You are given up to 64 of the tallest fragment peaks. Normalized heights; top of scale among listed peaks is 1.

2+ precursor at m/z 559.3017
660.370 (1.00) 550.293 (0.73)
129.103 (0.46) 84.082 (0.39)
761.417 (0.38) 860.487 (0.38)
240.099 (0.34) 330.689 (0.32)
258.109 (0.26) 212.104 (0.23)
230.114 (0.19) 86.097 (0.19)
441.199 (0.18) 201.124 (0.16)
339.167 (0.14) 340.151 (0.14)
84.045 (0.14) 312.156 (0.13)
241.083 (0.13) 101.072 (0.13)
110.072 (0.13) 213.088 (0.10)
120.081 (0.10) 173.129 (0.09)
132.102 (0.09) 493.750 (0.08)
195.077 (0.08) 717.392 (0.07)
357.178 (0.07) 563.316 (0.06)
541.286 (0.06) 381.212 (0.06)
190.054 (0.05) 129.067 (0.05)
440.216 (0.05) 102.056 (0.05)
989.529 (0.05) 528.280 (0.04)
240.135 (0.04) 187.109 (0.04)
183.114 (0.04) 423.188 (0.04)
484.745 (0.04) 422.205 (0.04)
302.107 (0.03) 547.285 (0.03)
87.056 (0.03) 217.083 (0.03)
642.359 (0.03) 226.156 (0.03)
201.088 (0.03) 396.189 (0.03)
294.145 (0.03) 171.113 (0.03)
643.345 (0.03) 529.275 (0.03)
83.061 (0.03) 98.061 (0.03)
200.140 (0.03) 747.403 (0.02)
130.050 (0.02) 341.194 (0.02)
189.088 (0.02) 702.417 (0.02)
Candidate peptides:
1. QEVTPSRSTL (99%)
PTMs: none
Chemical formula: C46H80N14O18
Calculated monoisotopic mass: 1116.5775 Da
Precursor mass error: +10.1 ppm
Matched intensity: 69%
Cleavages seen: 6 of 9
Organism: Homo sapiens
Precursor neutral mass: 1116.589 Da
Order not fixed by the main ion series: S6-T9
Fragment annotation:
660.370 (1.00)[y(6)] 550.293 (0.73)[prec-H2O^2]
129.103 (0.46)[n/a] 84.082 (0.39)[n/a]
761.417 (0.38)[y(7)] 860.487 (0.38)[y(8)]
240.099 (0.34)[b(2)-H2O] 330.689 (0.32)[y(6)^2]
258.109 (0.26)[b(2)] 212.104 (0.23)[n/a]
230.114 (0.19)[a(2)] 86.097 (0.19)[Imm-L/I]
441.199 (0.18)[b(4)-NH3] 201.124 (0.16)[int VT]
339.167 (0.14)[b(3)-H2O] 340.151 (0.14)[b(3)-NH3]
84.045 (0.14)[Imm-E-H2O] 312.156 (0.13)[n/a]
241.083 (0.13)[b(2)-NH3] 101.072 (0.13)[a(1)]
110.072 (0.13)[n/a] 213.088 (0.10)[n/a]
120.081 (0.10)[n/a] 173.129 (0.09)[int VT-CO]
132.102 (0.09)[y(1)] 493.750 (0.08)[b(9)^2]
195.077 (0.08)[n/a] 717.392 (0.07)[n/a]
357.178 (0.07)[b(3)] 563.316 (0.06)[y(5)]
541.286 (0.06)[n/a] 381.212 (0.06)[y(7)^2]
190.054 (0.05)[n/a] 129.067 (0.05)[n/a]
440.216 (0.05)[b(4)-H2O] 102.056 (0.05)[Imm-E]
989.529 (0.05)[y(9)] 528.280 (0.04)[n/a]
240.135 (0.04)[n/a] 187.109 (0.04)[n/a]
183.114 (0.04)[int VT-H2O] 423.188 (0.04)[n/a]
484.745 (0.04)[b(9)-H2O^2] 422.205 (0.04)[n/a]
302.107 (0.03)[n/a] 547.285 (0.03)[n/a]
87.056 (0.03)[n/a] 217.083 (0.03)[n/a]
642.359 (0.03)[y(6)-H2O] 226.156 (0.03)[n/a]
201.088 (0.03)[n/a] 396.189 (0.03)[n/a]
294.145 (0.03)[n/a] 171.113 (0.03)[n/a]
643.345 (0.03)[y(6)-NH3] 529.275 (0.03)[int PSRST]
83.061 (0.03)[n/a] 98.061 (0.03)[n/a]
200.140 (0.03)[n/a] 747.403 (0.02)[n/a]
130.050 (0.02)[n/a] 341.194 (0.02)[int PSR]
189.088 (0.02)[int ST] 702.417 (0.02)[n/a]

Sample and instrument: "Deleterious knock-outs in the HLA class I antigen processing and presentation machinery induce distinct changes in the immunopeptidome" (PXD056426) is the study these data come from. Sample organism: Homo sapiens. HLA-I complexes immunoprecipitated with cross-linked W6/32 antibody from 10^8 cells, C18 desalting, iRT spike-in; Easy-nLC 1200 with 450 mm C18 column, 120 min gradient, Q Exactive HF-X, DDA Top20 and DIA. The sample: strain: HAP1; material: cultured cells; extract: HLA class I immunopeptides (W6/32 immunoprecipitation). The samples were not digested with a protease. Peptide fragmentation: HCD.